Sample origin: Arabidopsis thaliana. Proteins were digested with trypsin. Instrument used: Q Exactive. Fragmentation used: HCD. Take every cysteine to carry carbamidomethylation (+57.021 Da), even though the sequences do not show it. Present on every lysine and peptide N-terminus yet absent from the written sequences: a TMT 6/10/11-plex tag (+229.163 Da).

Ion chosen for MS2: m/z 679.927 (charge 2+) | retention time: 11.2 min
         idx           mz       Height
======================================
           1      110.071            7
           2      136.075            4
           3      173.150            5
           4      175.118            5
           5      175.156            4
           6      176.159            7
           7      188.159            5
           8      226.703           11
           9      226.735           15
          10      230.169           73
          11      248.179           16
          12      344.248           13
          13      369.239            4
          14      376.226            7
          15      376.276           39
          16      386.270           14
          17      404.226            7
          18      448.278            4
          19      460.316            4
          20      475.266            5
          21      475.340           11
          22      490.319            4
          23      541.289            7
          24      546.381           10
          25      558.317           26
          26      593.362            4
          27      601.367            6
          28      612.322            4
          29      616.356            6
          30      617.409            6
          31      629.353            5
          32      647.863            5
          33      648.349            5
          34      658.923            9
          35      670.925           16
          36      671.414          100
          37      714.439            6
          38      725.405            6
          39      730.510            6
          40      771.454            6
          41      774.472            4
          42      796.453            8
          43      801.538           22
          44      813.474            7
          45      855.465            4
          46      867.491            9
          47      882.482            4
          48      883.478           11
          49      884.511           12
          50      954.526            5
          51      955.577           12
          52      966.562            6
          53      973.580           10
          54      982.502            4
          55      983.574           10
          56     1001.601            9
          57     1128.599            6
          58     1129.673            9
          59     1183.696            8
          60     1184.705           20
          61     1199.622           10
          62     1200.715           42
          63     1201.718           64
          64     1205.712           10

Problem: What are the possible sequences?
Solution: {"RGDALAAVK": "99%"}

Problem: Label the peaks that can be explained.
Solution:
376.276  y1
475.340  y2
546.381  y3
617.409  y4
730.510  y5
801.538  y6
973.580  y8
386.270  b1
558.317  b3
629.353  b4
813.474  b6
884.511  b7
983.574  b8
955.577  y8-H2O
541.289  b3-NH3
612.322  b4-NH3
725.405  b5-NH3
796.453  b6-NH3
867.491  b7-NH3
966.562  b8-NH3
601.367  a4
670.925  precursor-H2O^2
671.414  precursor-NH3^2
230.169  whole tag

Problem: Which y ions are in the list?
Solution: y1, y2, y3, y4, y5, y6 and y8.

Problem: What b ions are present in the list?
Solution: b1, b3, b4, b6, b7 and b8.